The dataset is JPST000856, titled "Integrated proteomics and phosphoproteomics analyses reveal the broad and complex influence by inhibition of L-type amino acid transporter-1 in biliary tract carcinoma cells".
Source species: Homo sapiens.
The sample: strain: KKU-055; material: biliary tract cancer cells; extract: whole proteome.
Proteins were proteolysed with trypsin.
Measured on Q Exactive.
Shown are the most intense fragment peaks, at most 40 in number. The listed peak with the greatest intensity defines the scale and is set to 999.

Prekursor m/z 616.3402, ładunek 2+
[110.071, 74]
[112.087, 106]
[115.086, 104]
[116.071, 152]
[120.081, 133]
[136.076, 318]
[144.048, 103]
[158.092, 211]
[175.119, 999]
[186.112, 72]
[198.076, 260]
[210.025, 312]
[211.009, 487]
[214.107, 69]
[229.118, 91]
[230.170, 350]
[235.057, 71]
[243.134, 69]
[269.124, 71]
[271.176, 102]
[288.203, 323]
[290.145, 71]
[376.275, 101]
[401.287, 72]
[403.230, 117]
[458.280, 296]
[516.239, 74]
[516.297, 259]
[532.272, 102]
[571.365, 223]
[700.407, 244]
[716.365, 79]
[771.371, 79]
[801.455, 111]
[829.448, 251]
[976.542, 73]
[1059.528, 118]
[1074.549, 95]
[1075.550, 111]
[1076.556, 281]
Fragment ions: y(1) +R = 175.12 | y(3) +VE = 403.23 | y(4) +Q(deam) = 532.27 | b(2) +(tmt)-EV = 458.28 | b(3) +L = 571.37 | b(4) +E = 700.41 | b(5) +Q(deam) = 829.45 | y(1)-17 = 158.09 | a(5) = 801.46 | R-17 immonium = 112.09 | intact tag = 230.17
Top hit: (tmt)-EVLEQ(deam)VER - 0.99
Precursor mass error: -0.0 ppm
Cleavages seen: 5 of 7
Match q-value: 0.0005
Measured neutral mass: 1230.666 Da